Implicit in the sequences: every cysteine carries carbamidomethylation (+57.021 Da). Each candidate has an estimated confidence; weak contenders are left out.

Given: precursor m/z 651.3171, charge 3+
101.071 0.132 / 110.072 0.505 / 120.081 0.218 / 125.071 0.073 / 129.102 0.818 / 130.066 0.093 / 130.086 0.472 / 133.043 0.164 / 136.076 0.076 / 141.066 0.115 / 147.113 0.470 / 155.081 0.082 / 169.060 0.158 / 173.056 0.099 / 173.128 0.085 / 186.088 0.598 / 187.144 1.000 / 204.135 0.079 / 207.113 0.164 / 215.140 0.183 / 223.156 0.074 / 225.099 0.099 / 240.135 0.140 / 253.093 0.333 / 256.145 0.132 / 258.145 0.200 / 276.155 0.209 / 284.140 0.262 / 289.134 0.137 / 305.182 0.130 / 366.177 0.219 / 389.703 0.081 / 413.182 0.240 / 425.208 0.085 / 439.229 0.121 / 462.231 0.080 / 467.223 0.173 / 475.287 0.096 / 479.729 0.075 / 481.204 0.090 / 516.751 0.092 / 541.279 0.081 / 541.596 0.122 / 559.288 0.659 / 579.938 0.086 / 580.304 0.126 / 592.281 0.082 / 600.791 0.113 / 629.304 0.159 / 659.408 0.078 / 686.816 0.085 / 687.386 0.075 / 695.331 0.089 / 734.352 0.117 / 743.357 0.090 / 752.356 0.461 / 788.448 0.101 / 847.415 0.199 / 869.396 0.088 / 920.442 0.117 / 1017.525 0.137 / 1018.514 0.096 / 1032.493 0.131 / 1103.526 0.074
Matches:
- TLDHLDGPAGQCKPWEK (prob. 0.99)
Calculated mass: 1950.9258 Da | Error: +1.9 ppm | Bond coverage: 14 of 16 | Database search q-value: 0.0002 | Taxon: Salmo salar | Observed mass: 1950.929 Da
Ions assigned:
immonium Q 101.071
immonium H 110.072
y1-H2O 129.102
y2-NH3²⁺ 130.066
y1-NH3 130.086
immonium C(cam) 133.043
y1 147.113
internal GP 155.081
internal DG 173.056
a2 187.144
b2 215.140
internal DH-CO 225.099
internal DH 253.093
internal PW-CO 256.145
y2-H2O 258.145
y2 276.155
internal PW 284.140
internal CK 289.134
internal LDH 366.177
internal PWE 413.182
b8²⁺ 425.208
a4 439.229
y3 462.231
b4 467.223
y7-NH3²⁺ 479.729
internal DHLD 481.204
y8²⁺ 516.751
y4-H2O 541.279
y14³⁺ 541.596
y4 559.288
y15³⁺ 579.938
b5 580.304
y10-NH3²⁺ 592.281
y10²⁺ 600.791
y11²⁺ 629.304
y12²⁺ 686.816
y5 687.386
b6 695.331
b7-H2O 734.352
y13²⁺ 743.357
b7 752.356
y6 847.415
y15²⁺ 869.396
b9 920.442
y8 1032.493
y9 1103.526
Probably co-isolated: ANVDNEALGLTGK, 2+, precursor 651.34. Ions: b2 186.088, y2 204.135, y3 305.182, y5 475.287, y7 659.408, y8 788.448, y10 1017.525

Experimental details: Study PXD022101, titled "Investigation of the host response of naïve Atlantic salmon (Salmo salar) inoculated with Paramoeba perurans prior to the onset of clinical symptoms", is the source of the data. The sample was taken from Salmo salar. Sample conditions: material: blood serum. Digestion of the proteins employed trypsin. Spectra from Q Exactive, fragmentation method HCD.